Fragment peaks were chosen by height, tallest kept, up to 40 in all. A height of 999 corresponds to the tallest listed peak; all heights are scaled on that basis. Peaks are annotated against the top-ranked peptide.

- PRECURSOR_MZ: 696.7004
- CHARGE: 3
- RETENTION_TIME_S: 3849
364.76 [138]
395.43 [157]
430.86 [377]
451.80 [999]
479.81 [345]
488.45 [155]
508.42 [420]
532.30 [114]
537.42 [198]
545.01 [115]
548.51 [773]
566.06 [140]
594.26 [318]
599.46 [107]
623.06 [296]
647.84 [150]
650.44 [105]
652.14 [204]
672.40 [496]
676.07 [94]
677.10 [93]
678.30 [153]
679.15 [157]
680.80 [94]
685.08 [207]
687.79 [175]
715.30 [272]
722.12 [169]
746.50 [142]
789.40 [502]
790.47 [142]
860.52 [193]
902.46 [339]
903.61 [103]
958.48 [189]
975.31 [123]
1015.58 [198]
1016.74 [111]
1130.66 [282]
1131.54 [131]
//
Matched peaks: 451.80 y5++, 548.51 y2, 789.40 y4, 508.42 y6++, 479.81 b7++, 902.46 y5, 1130.66 y7, 537.42 b8++, 1015.58 y6, 958.48 b7, 395.43 y4++, 647.84 y8++, 790.47 y4 isotope, 566.06 y7++, 1131.54 y7 isotope, 1016.74 y6 isotope, 650.44 b10++, 903.61 y5 isotope
Sequence: (ac)-M(ox)ESEFLYDLLQLPK(tmtpro)
ID confidence: fairly high, 95%
Alternative assignments: nothing close
Mods: acetylation on the N-terminus, oxidation on M1 and a TMTpro tag on K14
Theoretical neutral mass: 2087.0821 Da
Mass error: -1.3 ppm
Explained intensity: 56%
Bond coverage: 6 of 13
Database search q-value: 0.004
Taxon: Mus musculus

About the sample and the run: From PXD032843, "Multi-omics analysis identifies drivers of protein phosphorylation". The sample was sourced from Mus musculus. Sample details: strain: Collaborative Cross strains (mixed in multiplex); material: kidney; treatment: fasted 6 hours; extract: Fe-NTA phosphopeptide enrichment; multiplexed samples: male and female mice of 58 Collaborative Cross strains plus pooled reference. Digestion enzyme: Lys-C. Fragmentation technique: CID. Fragment m/z values are accurate only to about 0.5.